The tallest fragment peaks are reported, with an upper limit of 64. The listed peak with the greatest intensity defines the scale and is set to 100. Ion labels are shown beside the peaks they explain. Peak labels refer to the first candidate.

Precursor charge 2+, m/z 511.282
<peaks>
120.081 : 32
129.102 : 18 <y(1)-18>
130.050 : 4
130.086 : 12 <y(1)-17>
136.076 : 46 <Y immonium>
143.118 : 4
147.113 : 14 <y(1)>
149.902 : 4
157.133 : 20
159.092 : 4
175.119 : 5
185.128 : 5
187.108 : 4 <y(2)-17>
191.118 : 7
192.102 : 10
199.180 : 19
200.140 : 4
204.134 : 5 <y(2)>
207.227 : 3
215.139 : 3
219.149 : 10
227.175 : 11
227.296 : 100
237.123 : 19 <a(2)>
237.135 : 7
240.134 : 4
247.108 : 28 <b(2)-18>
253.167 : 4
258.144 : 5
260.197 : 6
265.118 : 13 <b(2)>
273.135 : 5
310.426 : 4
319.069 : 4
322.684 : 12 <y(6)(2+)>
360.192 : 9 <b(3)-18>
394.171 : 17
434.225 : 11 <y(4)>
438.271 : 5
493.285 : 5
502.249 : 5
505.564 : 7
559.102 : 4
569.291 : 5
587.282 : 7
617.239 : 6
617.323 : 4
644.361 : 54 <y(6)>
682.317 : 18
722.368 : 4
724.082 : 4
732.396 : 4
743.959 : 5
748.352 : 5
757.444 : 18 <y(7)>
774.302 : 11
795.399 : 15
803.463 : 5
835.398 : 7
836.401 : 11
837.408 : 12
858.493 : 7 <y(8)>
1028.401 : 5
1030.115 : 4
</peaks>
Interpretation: YTLPLTEGK 0.99
PTMs: none
Monoisotopic mass: 1020.5492 Da
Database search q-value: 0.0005
Species: Homo sapiens

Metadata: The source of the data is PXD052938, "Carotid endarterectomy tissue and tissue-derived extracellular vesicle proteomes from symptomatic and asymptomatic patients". The specimen is from Homo sapiens. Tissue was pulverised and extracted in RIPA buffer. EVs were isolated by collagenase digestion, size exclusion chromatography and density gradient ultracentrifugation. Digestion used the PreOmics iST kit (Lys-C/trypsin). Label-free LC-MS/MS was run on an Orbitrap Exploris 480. The peptides result from digestion with trypsin. Which instrument and fragmentation? Orbitrap Exploris 480 and HCD.